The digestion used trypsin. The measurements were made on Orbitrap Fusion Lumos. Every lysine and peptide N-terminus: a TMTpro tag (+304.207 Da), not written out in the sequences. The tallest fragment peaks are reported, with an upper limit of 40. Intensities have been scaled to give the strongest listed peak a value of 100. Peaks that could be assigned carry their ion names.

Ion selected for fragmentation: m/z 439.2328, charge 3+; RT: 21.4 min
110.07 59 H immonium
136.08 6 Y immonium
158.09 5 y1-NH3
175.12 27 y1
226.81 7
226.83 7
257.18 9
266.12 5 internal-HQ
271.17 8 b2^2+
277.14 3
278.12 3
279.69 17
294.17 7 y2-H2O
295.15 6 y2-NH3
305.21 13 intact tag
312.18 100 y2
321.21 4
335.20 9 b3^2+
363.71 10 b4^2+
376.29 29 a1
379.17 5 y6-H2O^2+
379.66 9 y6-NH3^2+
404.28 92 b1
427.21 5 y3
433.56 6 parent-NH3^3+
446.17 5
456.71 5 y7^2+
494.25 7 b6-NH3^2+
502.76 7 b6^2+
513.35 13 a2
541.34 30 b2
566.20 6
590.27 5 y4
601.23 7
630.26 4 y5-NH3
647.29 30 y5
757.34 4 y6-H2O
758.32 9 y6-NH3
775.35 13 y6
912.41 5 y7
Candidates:
1. VHQGYDHR (prob. 99%)
Modified residues: only the fixed ones; Chemical formula: C51[13C]7H87N17[15N]2O16; Backbone bonds with an ion: 7 of 7; Observed mass: 1314.677 Da; Order not fixed by the main ion series: none